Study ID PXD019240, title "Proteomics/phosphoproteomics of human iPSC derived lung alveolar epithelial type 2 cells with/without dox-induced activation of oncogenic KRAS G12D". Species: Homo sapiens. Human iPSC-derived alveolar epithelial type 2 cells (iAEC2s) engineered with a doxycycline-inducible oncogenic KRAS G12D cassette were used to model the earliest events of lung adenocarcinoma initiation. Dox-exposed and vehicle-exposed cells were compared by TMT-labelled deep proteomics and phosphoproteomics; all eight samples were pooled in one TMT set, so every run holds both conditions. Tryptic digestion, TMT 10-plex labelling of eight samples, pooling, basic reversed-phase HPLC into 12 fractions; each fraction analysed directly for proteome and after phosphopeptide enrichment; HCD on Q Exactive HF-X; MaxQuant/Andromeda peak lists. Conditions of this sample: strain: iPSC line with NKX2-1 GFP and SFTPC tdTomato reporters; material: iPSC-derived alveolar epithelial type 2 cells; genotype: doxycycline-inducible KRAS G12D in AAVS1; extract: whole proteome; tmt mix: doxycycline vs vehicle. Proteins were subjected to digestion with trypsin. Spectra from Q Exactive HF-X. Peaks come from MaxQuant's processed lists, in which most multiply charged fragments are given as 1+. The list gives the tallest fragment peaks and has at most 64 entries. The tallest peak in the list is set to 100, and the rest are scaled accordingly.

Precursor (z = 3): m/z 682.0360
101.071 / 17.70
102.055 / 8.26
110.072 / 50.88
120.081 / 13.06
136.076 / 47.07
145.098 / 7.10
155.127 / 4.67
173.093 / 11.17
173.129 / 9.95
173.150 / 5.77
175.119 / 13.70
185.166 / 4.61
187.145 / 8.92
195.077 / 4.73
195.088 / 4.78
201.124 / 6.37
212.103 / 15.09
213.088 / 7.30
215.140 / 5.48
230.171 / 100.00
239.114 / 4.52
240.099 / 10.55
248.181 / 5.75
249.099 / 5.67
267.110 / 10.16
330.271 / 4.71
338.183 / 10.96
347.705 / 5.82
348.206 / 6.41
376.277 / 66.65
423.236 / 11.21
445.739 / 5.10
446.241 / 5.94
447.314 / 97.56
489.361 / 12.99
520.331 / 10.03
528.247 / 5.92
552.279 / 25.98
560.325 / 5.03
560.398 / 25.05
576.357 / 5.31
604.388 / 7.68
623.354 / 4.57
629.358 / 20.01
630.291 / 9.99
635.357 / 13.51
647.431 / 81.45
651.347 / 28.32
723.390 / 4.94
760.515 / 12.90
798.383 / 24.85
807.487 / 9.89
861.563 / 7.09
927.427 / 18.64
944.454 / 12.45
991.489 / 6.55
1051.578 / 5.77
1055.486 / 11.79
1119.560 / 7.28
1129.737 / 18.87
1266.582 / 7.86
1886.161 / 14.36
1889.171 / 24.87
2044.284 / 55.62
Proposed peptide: TAIHEVM[+15.9949]EQQTISIAK[+229.1629] (confidence 0.99)
Modifications: oxidation on M7 and a TMT 6/10/11-plex tag on K16
Formula: C85[13C]4H151N22[15N]O29S
Precursor error: -0.6 ppm
Intensity explained: 62%
Backbone bonds with an ion: 13 of 15
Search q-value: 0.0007
Source protein: DNA replication licensing factor MCM7 (MCM7, P33993)
Residues: 456-471
Organism: Homo sapiens
Peak annotations:
101.07 imm Q
102.06 imm E
110.07 imm H
145.10 a2+
173.09 b2+
173.13 int IS-CO
187.15 int TI-CO
201.12 int IS
215.14 int TI
230.17 tag ion
239.11 int HE-CO
249.10 int HE-H2O
267.11 int HE
376.28 y1+
423.24 b4+
447.31 y2+
528.25 b9++
552.28 b5+
560.40 y3+
623.35 a6+
647.43 y4+
651.35 b6+
760.52 y5+
798.38 b7+
861.56 y6+
927.43 b8+
991.49 b9-CH4SO+
1055.49 b9+
1266.58 b11-H2O+